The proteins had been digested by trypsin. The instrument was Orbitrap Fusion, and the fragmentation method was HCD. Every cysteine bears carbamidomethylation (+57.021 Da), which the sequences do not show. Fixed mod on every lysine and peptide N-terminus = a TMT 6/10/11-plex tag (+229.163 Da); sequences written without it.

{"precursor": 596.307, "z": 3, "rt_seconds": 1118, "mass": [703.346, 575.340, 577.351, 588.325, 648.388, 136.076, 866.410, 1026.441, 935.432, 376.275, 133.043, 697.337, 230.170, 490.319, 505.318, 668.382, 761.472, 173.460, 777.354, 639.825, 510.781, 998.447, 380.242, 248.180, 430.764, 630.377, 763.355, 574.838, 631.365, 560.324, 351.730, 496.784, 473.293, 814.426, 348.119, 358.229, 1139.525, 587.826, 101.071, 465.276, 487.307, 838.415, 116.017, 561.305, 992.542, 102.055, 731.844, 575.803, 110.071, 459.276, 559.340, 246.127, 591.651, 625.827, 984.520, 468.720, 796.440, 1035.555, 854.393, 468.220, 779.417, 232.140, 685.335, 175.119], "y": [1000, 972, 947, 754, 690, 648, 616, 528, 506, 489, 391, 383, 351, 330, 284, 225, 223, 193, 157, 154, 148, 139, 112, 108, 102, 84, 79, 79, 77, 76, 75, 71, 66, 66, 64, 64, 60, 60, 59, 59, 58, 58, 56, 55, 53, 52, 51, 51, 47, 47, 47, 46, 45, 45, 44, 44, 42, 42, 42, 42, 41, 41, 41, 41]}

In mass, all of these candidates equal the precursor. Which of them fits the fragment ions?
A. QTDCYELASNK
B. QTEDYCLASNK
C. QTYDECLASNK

Chosen: B (QTEDYCLASNK). The b and y ions that match come to 9 for A, 12 for B and 10 for C.

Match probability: 99%
Matched peaks: 101.071 = imm. Q, 102.055 = imm. E, 133.043 = imm. C(cam), 136.076 = imm. Y, 230.170 = tag ion, 358.229 = b_1, 376.275 = y_1, 459.276 = b_2, 473.293 = y_2-NH3, 490.319 = y_2, 559.340 = y_3-H2O, 560.324 = a_3, 577.351 = y_3, 588.325 = b_3, 630.377 = y_4-H2O, 631.365 = y_4-NH3, 648.388 = y_4, 685.335 = b_4-H2O, 703.346 = b_4, 761.472 = y_5, 838.415 = a_5, 866.410 = b_5, 998.447 = a_6, 1026.441 = b_6, 1139.525 = b_7